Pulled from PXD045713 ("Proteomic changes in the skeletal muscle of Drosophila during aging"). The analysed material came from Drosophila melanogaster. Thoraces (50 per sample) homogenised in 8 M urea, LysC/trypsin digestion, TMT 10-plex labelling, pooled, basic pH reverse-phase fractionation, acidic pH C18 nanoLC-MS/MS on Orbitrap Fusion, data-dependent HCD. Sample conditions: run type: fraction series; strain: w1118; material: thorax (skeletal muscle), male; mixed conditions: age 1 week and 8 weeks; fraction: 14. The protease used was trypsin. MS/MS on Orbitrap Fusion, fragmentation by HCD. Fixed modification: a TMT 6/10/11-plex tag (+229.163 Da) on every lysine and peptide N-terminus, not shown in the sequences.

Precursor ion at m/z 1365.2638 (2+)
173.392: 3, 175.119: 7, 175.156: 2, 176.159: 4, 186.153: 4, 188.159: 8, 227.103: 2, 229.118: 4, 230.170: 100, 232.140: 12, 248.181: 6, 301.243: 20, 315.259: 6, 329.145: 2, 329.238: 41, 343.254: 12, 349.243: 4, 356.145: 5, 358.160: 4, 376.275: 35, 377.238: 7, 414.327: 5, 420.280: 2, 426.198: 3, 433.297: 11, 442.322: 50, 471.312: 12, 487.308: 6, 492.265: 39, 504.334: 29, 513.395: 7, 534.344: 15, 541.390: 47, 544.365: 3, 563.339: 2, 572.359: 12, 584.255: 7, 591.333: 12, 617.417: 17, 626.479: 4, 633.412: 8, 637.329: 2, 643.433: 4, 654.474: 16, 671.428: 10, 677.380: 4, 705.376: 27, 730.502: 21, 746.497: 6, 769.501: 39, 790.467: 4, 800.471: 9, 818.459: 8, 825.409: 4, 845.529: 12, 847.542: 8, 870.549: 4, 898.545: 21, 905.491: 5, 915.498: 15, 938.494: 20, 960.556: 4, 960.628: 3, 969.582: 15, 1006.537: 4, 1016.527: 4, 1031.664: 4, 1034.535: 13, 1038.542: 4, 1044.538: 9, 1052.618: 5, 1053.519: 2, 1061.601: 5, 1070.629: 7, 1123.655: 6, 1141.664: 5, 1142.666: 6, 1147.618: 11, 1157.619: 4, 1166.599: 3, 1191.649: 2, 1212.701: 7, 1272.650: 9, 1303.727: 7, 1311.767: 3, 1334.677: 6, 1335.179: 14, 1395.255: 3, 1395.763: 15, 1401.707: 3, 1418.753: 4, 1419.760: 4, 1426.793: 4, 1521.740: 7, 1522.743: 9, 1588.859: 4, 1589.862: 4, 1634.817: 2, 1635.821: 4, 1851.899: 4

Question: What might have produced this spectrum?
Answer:
#1 VLVLDEATAAVDLETDDLIQK (prob. 0.99)

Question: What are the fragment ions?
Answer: 376.275 (y1); 504.334 (y2); 617.417 (y3); 730.502 (y4); 845.529 (y5); 960.556 (y6); 1061.601 (y7); 1303.727 (y9); 1418.753 (y10); 1588.859 (y12); 329.238 (b1); 442.322 (b2); 541.390 (b3); 654.474 (b4); 769.501 (b5); 898.545 (b6); 969.582 (b7); 1070.629 (b8); 1141.664 (b9); 1212.701 (b10); 1311.767 (b11); 1426.793 (b12); 487.308 (y2-NH3); 1052.618 (b8-H2O); 1123.655 (b9-H2O); 301.243 (a1); 414.327 (a2); 513.395 (a3); 626.479 (a4); 870.549 (a6); 229.118 (LD internal); 358.160 (LDE internal); 230.170 (cleaved tag); 1142.666 (b9 M+1); 1419.760 (y10 M+1); 1589.862 (y12 M+1)

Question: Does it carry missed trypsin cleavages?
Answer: No site was missed.

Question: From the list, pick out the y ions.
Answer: y1, y2, y3, y4, y5, y6, y7, y9, y10 and y12.

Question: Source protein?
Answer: ABC-type glutathione-S-conjugate transporter (MRP, Q7KTC0), residues 1467 to 1487.

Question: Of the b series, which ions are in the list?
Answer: b1, b2, b3, b4, b5, b6, b7, b8, b9, b10, b11 and b12.